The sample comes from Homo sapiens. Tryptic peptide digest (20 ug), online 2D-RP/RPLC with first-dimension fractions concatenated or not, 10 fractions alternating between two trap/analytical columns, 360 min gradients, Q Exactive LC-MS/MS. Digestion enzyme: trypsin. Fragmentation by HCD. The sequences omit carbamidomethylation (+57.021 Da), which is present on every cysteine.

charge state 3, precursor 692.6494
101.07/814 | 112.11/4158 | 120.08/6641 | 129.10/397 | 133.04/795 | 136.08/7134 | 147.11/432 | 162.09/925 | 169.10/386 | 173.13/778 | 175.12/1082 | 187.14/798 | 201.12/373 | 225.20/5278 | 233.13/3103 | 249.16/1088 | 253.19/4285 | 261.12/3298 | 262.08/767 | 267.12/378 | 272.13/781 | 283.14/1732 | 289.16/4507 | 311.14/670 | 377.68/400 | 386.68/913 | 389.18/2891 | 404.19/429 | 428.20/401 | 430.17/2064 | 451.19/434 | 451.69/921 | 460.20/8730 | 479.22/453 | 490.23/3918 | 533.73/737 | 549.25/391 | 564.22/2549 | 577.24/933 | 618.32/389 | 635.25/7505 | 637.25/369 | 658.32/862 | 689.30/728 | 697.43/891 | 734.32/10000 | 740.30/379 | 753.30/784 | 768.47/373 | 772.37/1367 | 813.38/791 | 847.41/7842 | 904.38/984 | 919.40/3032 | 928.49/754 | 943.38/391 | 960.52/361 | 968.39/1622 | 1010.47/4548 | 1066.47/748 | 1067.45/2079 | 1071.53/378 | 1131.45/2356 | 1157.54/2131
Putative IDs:
1) (ac)-YAQTPANMFYIVACDNR: very high, 99%
Formula: C91H134N24O28S2; Error: +1.1 ppm; Bonds covered: 9 of 16; Source protein: Non-secretory ribonuclease (RNASE2, P10153); Residues: 125-141; Stretches of unproven order: Y1-M8
Labelled peaks: 101.07 imm(Q) | 120.08 imm(F) | 133.04 imm(C(cam)) | 136.08 imm(Y) | 169.10 int(PA) | 175.12 y1 | 272.13 y2-NH3 | 283.14 int(PAN) | 289.16 y2 | 311.14 int(FY) | 404.19 y3 | 564.22 y4 | 635.25 y5 | 734.32 y6 | 847.41 y7 | 919.40 b8 | 1010.47 y8 | 1066.47 b9 | 1157.54 y9